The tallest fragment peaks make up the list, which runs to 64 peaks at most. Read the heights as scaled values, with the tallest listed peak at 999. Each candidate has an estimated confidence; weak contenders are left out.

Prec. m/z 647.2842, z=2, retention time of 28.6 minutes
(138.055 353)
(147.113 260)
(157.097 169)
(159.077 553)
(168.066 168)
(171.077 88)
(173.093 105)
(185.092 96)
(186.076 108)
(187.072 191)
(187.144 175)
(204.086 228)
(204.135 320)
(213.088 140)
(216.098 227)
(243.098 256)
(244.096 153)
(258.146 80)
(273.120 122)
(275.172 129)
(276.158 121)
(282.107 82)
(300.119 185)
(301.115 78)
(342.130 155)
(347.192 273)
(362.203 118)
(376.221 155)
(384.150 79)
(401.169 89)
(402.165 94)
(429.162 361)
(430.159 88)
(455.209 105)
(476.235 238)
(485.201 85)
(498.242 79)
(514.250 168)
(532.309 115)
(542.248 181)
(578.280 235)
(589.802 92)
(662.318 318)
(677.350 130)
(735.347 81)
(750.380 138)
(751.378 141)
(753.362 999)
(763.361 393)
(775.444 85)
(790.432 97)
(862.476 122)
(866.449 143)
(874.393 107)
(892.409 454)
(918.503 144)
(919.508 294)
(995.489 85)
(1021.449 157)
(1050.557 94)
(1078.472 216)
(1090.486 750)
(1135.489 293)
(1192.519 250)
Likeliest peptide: TGGGEETWEAEK, probability 99%
PTMs: none
Molecular formula: C54H80N14O23
Theoretical neutral mass: 1292.5521 Da
Precursor mass error: +1.4 ppm
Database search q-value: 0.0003
Taxon: Homo sapiens
Observed mass: 1292.554 Da
Explained peaks: 147.113: y1, 276.158: y2, 347.192: y3, 476.235: y4, 662.318: y5, 763.361: y6, 892.409: y7, 1021.449: y8, 1078.472: y9, 1135.489: y10, 1192.519: y11, 159.077: b2, 216.098: b3, 273.120: b4, 402.165: b5, 258.146: y2-H2O, 874.393: y7-H2O, 384.150: b5-H2O, 244.096: internal GGE, 301.115: internal GGGE

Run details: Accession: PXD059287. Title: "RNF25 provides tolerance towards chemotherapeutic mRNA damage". Sample from Homo sapiens. The study asks how cells tolerate RNA damage caused by the chemotherapeutic nucleoside analogue azacytidine, and identifies RNF25 as a resistance factor and GCN1/GCN2 as mediators of the integrated stress response. Triple-SILAC-labelled HAP1 cells of different genotypes (control AAVS, RNF25, GCN1 or GCN2 knockout) were treated with cytidine or azacytidine for 4 hours. Labels were pooled, and ubiquitylome (diGly) and phosphoproteome enrichments were analysed. The sample: strain: HAP1; material: cells; dose: 5 µM; time: 4 hours; extract: diGly (ubiquitin remnant) peptide enrichment. Protease used: trypsin. MS/MS on Q Exactive Plus, fragmentation by HCD.